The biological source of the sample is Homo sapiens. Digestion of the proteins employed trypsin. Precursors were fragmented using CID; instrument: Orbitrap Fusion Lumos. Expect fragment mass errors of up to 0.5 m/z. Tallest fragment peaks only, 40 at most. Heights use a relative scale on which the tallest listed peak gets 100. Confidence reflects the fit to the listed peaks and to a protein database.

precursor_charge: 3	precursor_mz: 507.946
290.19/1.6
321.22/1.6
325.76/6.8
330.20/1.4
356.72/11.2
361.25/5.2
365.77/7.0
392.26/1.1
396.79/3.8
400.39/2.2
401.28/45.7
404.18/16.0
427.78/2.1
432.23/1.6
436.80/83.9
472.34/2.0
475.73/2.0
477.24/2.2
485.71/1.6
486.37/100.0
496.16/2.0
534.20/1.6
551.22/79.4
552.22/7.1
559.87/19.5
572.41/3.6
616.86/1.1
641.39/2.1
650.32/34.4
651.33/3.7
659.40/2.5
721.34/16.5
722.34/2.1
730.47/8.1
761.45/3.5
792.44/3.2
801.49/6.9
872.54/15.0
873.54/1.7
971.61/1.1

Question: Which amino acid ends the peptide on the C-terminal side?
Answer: Arginine, written R.

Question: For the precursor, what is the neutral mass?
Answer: A neutral mass of 1520.816 Da follows from (m/z − 1.00728) × 3.

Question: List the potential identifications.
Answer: [TMT6plex]-QTLSAAAVFNDR
Confidence: firm
Also possible: none

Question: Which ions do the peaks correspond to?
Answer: b8++ (486.37), b7++ (436.80), y4 (551.22), b6++ (401.28), y5 (650.32), b9++ (559.87), y6 (721.34), y3 (404.18), b7 (872.54), b5 (730.47), y4 isotope (552.22), b6 (801.49), y5++ (325.76), y6++ (361.25), y7++ (396.79), y5 isotope (651.33), b3 (572.41), y7 (792.44), b4 (659.40), b8-H2O++ (477.24), b7-H2O++ (427.78), b4-H2O (641.39), y6 isotope (722.34), y9++ (475.73), b7 isotope (873.54), y2 (290.19), b8 (971.61)

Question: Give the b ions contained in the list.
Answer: b3, b4, b5, b6, b7, b8 and b9.

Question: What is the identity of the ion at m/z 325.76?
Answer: The peak at m/z 325.76 is the ion y5++, which here means the last 5 residues (VFNDR), charge 2+.

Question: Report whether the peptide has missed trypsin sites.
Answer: Zero.